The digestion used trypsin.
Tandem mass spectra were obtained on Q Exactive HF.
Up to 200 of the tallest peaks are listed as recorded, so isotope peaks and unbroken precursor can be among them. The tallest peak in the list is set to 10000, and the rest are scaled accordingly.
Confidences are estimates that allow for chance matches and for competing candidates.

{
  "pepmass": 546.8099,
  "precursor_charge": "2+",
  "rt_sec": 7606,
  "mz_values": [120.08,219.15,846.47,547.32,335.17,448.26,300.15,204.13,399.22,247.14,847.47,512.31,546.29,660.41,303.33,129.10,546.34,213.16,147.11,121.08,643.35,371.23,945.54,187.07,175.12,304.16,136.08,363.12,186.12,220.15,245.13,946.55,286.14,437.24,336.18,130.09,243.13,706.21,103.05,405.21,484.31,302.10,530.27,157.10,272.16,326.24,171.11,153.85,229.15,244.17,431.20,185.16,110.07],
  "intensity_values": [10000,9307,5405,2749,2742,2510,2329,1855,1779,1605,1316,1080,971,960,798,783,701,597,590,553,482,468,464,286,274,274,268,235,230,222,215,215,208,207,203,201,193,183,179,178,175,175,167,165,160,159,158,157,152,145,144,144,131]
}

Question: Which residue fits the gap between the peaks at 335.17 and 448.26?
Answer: Peak-to-peak difference 113.09; matches leucine or isoleucine (L/I), residue mass 113.08.

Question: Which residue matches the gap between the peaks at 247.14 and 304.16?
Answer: A gap of 57.02 fits glycine (G), residue mass 57.02.

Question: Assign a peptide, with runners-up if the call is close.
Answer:
1. FVGELVLMGK | almost certain, 99%

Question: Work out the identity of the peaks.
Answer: [(120.08, "imm. F"), (121.08, "imm. F isotope"), (129.10, "y1-H2O"), (130.09, "y1-NH3"), (147.11, "y1"), (157.10, "int VG"), (185.16, "int LV-CO"), (186.12, "y2-H2O"), (187.07, "int GE"), (204.13, "y2"), (213.16, "int LV"), (219.15, "a2"), (220.15, "a2 isotope"), (243.13, "int EL"), (245.13, "int LM"), (247.14, "b2"), (286.14, "int VGE"), (300.15, "int GEL"), (304.16, "b3"), (326.24, "int LVL"), (335.17, "y3"), (336.18, "y3 isotope"), (399.22, "int VGEL"), (448.26, "y4"), (660.41, "y6"), (846.47, "y8"), (847.47, "y8 isotope"), (945.54, "y9"), (946.55, "y9 isotope")]

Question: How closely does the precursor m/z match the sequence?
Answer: The expected m/z is 546.8097, making the error +0.3 ppm.

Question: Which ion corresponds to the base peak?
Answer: At m/z 120.08 the ion is imm. F, which denotes the immonium ion of phenylalanine.